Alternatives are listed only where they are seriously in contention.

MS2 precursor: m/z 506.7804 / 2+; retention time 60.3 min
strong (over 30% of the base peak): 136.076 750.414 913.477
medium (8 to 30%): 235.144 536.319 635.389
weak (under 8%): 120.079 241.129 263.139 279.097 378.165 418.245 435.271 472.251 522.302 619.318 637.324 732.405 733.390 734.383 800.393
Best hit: VYDVTRFL
Chance of being right: 0.99
Alternatives: nothing close
Bonds covered: 6 of 7; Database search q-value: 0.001; Source protein: Cytochrome b5 type B (CYB5B, O43169); Position in protein: 49-56; Taxon: Homo sapiens; Order taken from the database: F7-L8
Labelled peaks:
- y3+, 435.271
- y4+, 536.319
- y5+, 635.389
- y6+, 750.414
- y7+, 913.477
- b2+, 263.139
- b3+, 378.165
- b6+, 734.383
- y3-NH3+, 418.245
- y6-H2O+, 732.405
- y6-NH3+, 733.390
- a2+, 235.144
- internal-YD, 279.097
- internal-DVTR, 472.251
- imm(F), 120.079
- imm(Y), 136.076

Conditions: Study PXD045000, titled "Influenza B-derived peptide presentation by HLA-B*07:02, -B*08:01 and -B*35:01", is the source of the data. The sample under study is from Homo sapiens. Recorded for this sample: strain: C1R.B*35:01; material: B-lymphoblastoid cells; genotype: transfected with HLA-B*35:01; treatment: uninfected; extract: HLA class I peptides immunopurified with W6/32 antibody; fraction: pool 8. No protease step here; the peptides were measured undigested. Note that the instrument was Q Exactive.